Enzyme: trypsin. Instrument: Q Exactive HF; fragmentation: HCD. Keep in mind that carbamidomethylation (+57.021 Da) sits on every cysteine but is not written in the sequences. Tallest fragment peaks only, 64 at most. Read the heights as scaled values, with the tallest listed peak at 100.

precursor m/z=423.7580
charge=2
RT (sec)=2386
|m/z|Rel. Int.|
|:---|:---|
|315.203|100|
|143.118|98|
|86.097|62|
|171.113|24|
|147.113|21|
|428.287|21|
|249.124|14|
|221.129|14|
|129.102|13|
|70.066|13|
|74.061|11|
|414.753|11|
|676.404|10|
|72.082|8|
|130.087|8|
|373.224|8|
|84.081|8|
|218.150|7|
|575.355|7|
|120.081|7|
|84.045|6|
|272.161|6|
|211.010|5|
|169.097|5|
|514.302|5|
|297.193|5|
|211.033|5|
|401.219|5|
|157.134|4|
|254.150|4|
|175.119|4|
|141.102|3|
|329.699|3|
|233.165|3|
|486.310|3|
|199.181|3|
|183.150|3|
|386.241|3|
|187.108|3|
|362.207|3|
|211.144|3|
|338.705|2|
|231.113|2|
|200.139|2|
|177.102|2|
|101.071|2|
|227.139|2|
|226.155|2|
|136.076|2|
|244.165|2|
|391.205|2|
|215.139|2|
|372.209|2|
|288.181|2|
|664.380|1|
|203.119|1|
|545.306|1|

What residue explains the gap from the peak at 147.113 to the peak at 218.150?
The peaks are 71.037 apart, matching alanine (A) with residue mass 71.037.

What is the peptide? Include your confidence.
GLTFIPAK
Assignment confidence: almost certain, 99%
Next best: -

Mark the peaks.
Imm-P at 70.066; Imm-T at 74.061; Imm-K-NH3 at 84.081; Imm-L/I at 86.097; Imm-F at 120.081; y1-H2O at 129.102; y1-NH3 at 130.087; int PA-CO at 141.102; a2 at 143.118; y1 at 147.113; int PA at 169.097; b2 at 171.113; int IP-CO at 183.150; y2-H2O at 200.139; int IP at 211.144; int LT at 215.139; y2 at 218.150; int TF-CO at 221.129; int TF-H2O at 231.113; a3 at 244.165; int TF at 249.124; b3-H2O at 254.150; b3 at 272.161; y5^2 at 288.181; y3-H2O at 297.193; y3 at 315.203; y6-H2O^2 at 329.699; y6^2 at 338.705; int LTF at 362.207; y7-H2O^2 at 386.241; b4-H2O at 401.219; p-H2O^2 at 414.753; y4 at 428.287; b5-H2O at 514.302; y5 at 575.355; y6 at 676.404

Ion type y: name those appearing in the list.
y1, y2, y3, y4, y5 and y6.

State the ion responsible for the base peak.
For m/z 315.203, the assignment is y3: the last 3 residues (PAK), charge 1+.